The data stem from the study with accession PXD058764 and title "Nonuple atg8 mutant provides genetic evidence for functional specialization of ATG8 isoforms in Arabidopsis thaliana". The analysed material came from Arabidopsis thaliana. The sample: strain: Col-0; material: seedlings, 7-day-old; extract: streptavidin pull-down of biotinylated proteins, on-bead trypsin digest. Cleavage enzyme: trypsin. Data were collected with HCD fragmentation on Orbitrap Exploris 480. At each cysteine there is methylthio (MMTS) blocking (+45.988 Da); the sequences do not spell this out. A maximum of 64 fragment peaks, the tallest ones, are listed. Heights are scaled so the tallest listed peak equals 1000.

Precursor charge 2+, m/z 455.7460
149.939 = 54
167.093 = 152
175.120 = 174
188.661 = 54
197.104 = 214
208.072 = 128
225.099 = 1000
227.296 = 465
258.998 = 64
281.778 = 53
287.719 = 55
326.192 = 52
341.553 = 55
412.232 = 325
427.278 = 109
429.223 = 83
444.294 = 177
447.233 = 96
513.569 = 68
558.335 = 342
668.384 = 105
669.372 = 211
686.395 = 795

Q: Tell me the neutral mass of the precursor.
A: By the relation M = (m/z − 1.00728) × 2, M is 909.477 Da.

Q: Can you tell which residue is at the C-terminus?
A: Arginine, i.e. R.

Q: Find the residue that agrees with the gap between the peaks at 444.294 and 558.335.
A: Gap: 114.041 | Match: asparagine (N) | Residue mass: 114.043

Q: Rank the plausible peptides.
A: SHQNGVIR (0.99)

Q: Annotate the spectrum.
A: y1 at 175.120; y4 at 444.294; y5 at 558.335; y6 at 686.395; y7(2+) at 412.232; b2 at 225.099; y6-17 at 669.372; a2 at 197.104; precursor-17(2+) at 447.233

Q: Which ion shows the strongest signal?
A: m/z 225.099, ion b2, the first 2 residues (SH), charge 1+.

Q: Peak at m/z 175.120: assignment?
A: m/z 175.120 is labelled y1, which refers to the last residue (R), charge 1+.